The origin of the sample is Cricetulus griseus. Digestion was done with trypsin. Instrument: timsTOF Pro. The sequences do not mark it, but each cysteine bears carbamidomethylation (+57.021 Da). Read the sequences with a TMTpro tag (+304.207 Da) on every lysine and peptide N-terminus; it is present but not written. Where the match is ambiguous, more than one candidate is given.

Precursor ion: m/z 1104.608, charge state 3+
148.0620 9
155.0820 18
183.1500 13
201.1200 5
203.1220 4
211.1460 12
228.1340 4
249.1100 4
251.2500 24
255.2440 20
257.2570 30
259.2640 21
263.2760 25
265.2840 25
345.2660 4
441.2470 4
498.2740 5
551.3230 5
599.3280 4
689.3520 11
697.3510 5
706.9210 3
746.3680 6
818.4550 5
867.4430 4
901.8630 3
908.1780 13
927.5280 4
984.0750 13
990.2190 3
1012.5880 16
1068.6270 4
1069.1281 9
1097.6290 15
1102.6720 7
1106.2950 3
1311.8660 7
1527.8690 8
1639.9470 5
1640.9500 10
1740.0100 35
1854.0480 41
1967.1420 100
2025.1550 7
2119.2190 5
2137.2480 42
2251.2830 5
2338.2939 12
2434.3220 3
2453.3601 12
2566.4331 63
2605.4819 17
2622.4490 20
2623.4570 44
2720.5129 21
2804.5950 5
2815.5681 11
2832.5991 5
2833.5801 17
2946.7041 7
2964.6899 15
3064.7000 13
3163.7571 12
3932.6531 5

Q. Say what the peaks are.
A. y1 = 148.0620, y2 = 249.1100, y6 = 689.3520, y7 = 746.3680, b5(2+) = 551.3230, b8(2+) = 706.9210, b9 = 1527.8690, b10 = 1640.9500, b11 = 1740.0100, b12 = 1854.0480, b12(2+) = 927.5280, b13 = 1967.1420, b13(2+) = 984.0750, b14(2+) = 1012.5880, b15 = 2137.2480, b15(2+) = 1069.1281, b16(2+) = 1097.6290, b17 = 2251.2830, b18 = 2338.2939, b19 = 2453.3601, b20 = 2566.4331, b21 = 2623.4570, b22 = 2720.5129, b23 = 2833.5801, b24 = 2964.6899, b15-H2O = 2119.2190, b21-H2O = 2605.4819, b23-H2O = 2815.5681, internal-GP = 155.0820, internal-PI-CO = 183.1500, internal-PI = 211.1460, internal-NI = 228.1340

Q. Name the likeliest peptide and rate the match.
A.
  GYSGKPITDIVNIGIGGSDLGPLMVTE [firm, 99%]

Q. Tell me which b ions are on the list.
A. b5, b8, b9, b10, b11, b12, b13, b14, b15, b16, b17, b18, b19, b20, b21, b22, b23 and b24.